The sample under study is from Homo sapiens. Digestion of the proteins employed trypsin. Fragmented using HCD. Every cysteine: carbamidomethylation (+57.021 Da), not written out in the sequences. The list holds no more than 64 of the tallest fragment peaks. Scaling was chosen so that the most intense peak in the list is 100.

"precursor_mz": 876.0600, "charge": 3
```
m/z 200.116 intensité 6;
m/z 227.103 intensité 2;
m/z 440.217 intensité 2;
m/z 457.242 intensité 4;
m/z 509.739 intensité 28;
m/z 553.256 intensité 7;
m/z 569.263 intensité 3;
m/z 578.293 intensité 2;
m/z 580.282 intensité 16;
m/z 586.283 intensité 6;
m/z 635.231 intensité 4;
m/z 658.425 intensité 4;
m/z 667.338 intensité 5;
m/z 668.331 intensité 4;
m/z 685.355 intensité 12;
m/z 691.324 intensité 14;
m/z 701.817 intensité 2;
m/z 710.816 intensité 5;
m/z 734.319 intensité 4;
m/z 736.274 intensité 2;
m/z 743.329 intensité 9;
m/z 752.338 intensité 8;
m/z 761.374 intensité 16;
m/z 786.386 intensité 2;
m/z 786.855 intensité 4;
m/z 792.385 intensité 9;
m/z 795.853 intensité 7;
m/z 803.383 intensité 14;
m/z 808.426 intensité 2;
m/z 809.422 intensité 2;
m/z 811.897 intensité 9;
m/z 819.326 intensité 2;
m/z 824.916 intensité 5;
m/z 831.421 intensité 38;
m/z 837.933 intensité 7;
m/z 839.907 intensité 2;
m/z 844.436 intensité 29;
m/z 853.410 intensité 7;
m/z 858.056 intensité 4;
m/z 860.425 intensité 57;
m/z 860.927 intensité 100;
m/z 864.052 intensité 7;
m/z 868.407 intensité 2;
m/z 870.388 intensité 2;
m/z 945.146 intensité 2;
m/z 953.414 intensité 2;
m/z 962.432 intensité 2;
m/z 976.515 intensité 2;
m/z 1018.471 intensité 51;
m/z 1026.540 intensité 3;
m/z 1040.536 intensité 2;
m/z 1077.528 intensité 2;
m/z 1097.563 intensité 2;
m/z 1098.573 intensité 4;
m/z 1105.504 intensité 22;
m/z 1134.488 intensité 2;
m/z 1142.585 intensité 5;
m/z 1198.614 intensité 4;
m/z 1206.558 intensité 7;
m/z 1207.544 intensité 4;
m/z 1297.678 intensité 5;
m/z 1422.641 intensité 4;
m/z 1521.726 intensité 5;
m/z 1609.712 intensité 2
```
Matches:
* QSQIQ[+0.9840]VFEDGADTTSPETPDSSASK - 0.85
* something else - 0.15
Modifications: deamidation on Q5 | Molecular formula: C108H168N28O48 | Theoretical neutral mass: 2625.1566 Da | Precursor error: +0.6 ppm | Intensity explained: 30% | Bonds covered: 9 of 24 | Protein's organism: Homo sapiens | Residues whose order the peaks leave open: Q1-I4, F7-A11, D12-T13, P16-E17, P19-K25
Assignments:
- 691.32: y7
- 792.39: y8
- 1018.47: y10
- 509.74: y10(2+)
- 1105.50: y11
- 553.26: y11(2+)
- 1206.56: y12
- 1422.64: y14
- 457.24: b4
- 586.28: b5
- 685.36: b6
- 440.22: b4-17
- 569.26: b5-17
- 667.34: b6-18
- 668.33: b6-17
- 870.39: precursor-17(3+)